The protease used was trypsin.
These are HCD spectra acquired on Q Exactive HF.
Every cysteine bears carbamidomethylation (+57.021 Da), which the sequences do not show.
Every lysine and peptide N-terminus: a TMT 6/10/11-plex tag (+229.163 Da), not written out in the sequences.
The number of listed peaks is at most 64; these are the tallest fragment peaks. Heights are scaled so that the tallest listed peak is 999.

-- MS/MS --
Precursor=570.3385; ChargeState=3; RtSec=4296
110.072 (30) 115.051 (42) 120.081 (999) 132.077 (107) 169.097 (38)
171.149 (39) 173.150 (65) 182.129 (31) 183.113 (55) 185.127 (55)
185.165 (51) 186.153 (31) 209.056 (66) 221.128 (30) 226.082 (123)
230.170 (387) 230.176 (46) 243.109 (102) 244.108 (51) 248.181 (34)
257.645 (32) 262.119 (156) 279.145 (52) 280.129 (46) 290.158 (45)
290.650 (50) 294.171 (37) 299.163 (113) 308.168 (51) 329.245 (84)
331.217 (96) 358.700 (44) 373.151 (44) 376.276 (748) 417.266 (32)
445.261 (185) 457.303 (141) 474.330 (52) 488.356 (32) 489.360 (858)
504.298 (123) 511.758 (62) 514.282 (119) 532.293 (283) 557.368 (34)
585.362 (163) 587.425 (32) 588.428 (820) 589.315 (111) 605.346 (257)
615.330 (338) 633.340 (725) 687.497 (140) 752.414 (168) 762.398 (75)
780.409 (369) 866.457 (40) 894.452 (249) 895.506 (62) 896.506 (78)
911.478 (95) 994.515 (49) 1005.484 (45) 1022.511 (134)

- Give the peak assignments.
  120.081: immonium F, 230.170: whole tag, 243.109: internal NQ, 262.119: internal FN, 331.217: b1, 376.276: y1, 417.266: a2, 445.261: b2, 489.360: y2, 504.298: a3, 514.282: b3-H2O, 532.293: b3, 588.428: y3, 605.346: a4, 615.330: b4-H2O, 633.340: b4, 687.497: y4, 752.414: a5, 762.398: b5-H2O, 780.409: b5, 866.457: a6, 894.452: b6, 994.515: a7, 1005.484: b7-NH3, 1022.511: b7

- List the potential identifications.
  TNSTFNQVVLK
Assignment confidence: 99%
Runners-up: -